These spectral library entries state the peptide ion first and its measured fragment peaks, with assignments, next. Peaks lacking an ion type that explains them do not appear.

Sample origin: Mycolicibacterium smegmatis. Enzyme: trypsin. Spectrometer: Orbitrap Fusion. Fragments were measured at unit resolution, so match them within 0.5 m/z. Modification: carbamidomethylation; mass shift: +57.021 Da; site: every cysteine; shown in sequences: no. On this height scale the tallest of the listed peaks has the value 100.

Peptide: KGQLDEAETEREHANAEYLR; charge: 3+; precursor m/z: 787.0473
136.09	4	immonium Y
169.14	5	b2-NH3
175.13	17	y1
186.17	6	b2
271.15	4	y2-NH3
297.18	8	b3-NH3
314.18	4	b3
399.22	8	a4
427.27	4	b4
434.25	4	y3-NH3
451.33	9	y3
525.27	3	b5-NH3
629.47	10	b11++
633.34	5	y5-H2O
694.01	6	b12++
744.94	13	y12++
781.39	44	precursor-H2O+++
836.57	12	y7
845.16	33	y14++
900.71	14	y15-H2O++
909.58	32	y15++
955.10	6	b17++
967.19	37	y16++
973.46	5	y8
1023.82	49	y17++
1087.83	20	y18++
1116.34	100	y19++
Confidence: 99%

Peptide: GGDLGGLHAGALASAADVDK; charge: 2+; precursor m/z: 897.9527
129.15	97	y1-H2O
147.13	52	y1
230.06	39	b3
262.22	100	y2
361.22	79	y3
476.15	66	y4
542.26	25	a7
604.45	25	y13-H2O++
613.38	48	y13++
618.32	37	y6
705.29	26	y7
707.39	60	b8
726.98	34	y16++
783.43	33	y17++
835.52	27	b10
888.73	25	precursor-H2O++
906.39	59	b11
1017.58	61	y11
1019.57	38	b12
1020.77	28	b12 M+1
1088.56	36	y12
1090.60	36	b13
1207.67	20	y13-H2O
1225.69	52	y13
1434.72	31	b17
Confidence: 99%

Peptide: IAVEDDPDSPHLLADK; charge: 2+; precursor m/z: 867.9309
129.16	12	y1-H2O
147.16	8	y1
157.09	31	a2
185.13	100	b2
262.11	13	y2
284.18	18	b3
333.15	26	y3
446.28	24	y4
546.83	27	y10++
559.30	18	y5
604.57	11	y11++
793.45	33	y7
794.52	12	y7 M+1
880.49	26	y8
995.53	9	y9
1074.58	11	y10-H2O
1092.62	71	y10
1093.52	25	y10 M+1
1176.51	10	b11
1207.55	11	y11
1322.62	15	y12
Confidence: 99%

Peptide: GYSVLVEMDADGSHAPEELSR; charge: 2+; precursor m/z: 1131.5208
136.07	40	immonium Y
175.15	80	y1
221.10	40	b2
262.20	29	y2
290.10	48	b3-H2O
308.11	43	b3
375.22	25	y3
407.22	27	b4
486.30	24	y4-H2O
520.23	31	b5
619.36	24	b6
730.36	100	y6
731.36	61	y6 M+1
748.31	23	b7
801.43	55	y7
928.57	24	y17++
1082.52	37	y10
1250.59	34	y12-H2O
Confidence: 99%